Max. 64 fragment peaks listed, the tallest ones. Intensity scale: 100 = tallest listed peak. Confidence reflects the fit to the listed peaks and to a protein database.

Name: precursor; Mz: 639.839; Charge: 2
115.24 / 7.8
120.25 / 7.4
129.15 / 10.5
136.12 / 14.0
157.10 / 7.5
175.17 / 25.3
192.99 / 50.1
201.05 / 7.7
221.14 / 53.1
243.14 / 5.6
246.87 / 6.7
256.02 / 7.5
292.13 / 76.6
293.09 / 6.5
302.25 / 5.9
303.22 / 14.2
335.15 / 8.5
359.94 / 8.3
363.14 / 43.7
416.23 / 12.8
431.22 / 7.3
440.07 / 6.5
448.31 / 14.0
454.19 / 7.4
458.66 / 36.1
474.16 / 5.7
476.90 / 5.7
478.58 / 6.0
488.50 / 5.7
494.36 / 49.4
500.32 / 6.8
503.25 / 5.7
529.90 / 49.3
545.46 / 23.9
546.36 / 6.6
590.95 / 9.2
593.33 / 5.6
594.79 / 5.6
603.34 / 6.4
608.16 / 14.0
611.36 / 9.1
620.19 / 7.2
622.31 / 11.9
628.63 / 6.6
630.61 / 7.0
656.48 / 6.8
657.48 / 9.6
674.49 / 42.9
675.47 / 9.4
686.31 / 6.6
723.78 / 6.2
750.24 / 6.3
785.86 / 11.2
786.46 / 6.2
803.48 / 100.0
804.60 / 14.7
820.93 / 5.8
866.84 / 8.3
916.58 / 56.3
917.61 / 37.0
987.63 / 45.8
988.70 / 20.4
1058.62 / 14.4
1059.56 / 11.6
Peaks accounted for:
- 175.17: y1
- 303.22: y2
- 416.23: y3
- 545.46: y4
- 674.49: y5
- 803.48: y6
- 916.58: y7
- 458.66: y7 2+
- 987.63: y8
- 494.36: y8 2+
- 1058.62: y9
- 529.90: y9 2+
- 611.36: y10 2+
- 221.14: b2
- 292.13: b3
- 363.14: b4
- 157.10: y1-H2O
- 656.48: y5-H2O
- 657.48: y5-NH3
- 786.46: y6-NH3
- 335.15: a4
- 448.31: a5
- 136.12: Y immonium
- 546.36: y4 isotope
- 675.47: y5 isotope
- 804.60: y6 isotope
- 917.61: y7 isotope
- 988.70: y8 isotope
- 1059.56: y9 isotope
Putative IDs:
1. GYAALEEELKR (confidence 0.99)
Bond coverage: 10 of 10
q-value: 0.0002
Protein: Transcription elongation factor GreA (greA, A0A1S1P4F8)
Location: 12-22
Species: Methylorubrum extorquens
Order not fixed by the main ion series: none

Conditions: The biological source of the sample is Methylorubrum extorquens PA1. Conditions of this sample: strain: PA1; material: bacterial cells. Digestion was done with trypsin. Instrument: Orbitrap Fusion (fragmentation by HCD). MS2 resolution: low (0.5 m/z tolerance).